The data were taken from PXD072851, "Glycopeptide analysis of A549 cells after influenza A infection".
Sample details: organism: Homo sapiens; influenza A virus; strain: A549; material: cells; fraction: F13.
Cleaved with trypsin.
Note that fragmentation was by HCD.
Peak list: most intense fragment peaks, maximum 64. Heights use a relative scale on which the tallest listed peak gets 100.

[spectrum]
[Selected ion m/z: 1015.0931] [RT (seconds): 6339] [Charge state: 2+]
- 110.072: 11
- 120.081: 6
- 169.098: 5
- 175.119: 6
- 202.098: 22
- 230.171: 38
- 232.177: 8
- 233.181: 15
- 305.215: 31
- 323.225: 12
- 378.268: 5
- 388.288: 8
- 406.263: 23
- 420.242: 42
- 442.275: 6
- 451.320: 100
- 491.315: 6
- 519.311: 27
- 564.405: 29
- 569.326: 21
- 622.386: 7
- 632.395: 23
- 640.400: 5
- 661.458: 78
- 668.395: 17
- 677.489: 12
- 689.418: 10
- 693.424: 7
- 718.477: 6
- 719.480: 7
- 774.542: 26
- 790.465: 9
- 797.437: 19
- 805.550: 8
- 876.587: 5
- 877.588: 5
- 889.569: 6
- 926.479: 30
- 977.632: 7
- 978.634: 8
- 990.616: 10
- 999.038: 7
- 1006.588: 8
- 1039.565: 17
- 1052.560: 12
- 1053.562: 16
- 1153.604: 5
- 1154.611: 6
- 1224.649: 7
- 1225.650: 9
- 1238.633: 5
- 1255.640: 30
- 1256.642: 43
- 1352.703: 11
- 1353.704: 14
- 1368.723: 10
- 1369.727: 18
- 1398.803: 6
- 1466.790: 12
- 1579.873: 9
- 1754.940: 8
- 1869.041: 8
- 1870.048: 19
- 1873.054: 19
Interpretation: [TMTpro]-DVLGTFDTAQIIK[TMTpro] 50%; else [TMTpro]-DVIGTFDTAQIIK[TMTpro] 50%
Labelled peaks under the best match: 451.320 (y1); 420.242 (b1); 305.215 (whole tag); 564.405 (y2); 519.311 (b2); 632.395 (b3); 1053.562 (b7 iso1); 1353.704 (b10 iso1); 1052.560 (b7); 677.489 (y3); 1352.703 (b10); 689.418 (b4); 790.465 (b5); 1225.650 (b9 iso1); 805.550 (y4); 1006.588 (prec-NH3^2); 978.634 (y6 iso1); 977.632 (y6); 1224.649 (b9); 1154.611 (b8 iso1); 491.315 (a2); 120.081 (immonium F); 1153.604 (b8); 877.588 (y5 iso1); 876.587 (y5)